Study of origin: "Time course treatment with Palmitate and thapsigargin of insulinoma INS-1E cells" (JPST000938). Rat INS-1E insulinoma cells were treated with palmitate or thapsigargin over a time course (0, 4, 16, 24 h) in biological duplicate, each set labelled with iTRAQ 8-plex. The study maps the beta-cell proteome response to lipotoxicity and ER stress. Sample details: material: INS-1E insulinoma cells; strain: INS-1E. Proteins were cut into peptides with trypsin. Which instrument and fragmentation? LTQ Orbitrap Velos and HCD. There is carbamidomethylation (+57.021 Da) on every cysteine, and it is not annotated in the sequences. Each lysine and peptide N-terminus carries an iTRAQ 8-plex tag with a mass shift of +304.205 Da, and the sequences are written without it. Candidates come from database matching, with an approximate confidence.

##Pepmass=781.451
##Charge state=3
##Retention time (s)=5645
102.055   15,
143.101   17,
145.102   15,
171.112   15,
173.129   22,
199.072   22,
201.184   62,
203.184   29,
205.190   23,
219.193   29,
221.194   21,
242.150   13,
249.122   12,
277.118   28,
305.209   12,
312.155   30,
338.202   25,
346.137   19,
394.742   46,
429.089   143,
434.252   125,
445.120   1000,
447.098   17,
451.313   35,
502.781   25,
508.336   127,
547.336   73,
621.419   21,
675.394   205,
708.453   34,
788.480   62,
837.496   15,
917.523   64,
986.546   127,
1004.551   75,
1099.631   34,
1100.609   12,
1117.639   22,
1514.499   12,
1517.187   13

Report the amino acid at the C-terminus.
Lysine (K).

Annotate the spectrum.
  675.394 b3+
  508.336 y2+
  986.546 b6-H2O+
  434.252 b1+
  1004.551 b6+
  547.336 b2+
  917.523 b5+
  788.480 b4+
  451.313 y1+
  1099.631 b7-H2O+
  708.453 y4+
  1117.639 b7+
  621.419 y3+
  102.055 imm(E)
  837.496 y5+
  242.150 internal-LGA
  305.209 whole tag
  1100.609 b7-NH3+

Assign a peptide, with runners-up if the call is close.
ELQLESLLGAFESLGK
Conf.: 99%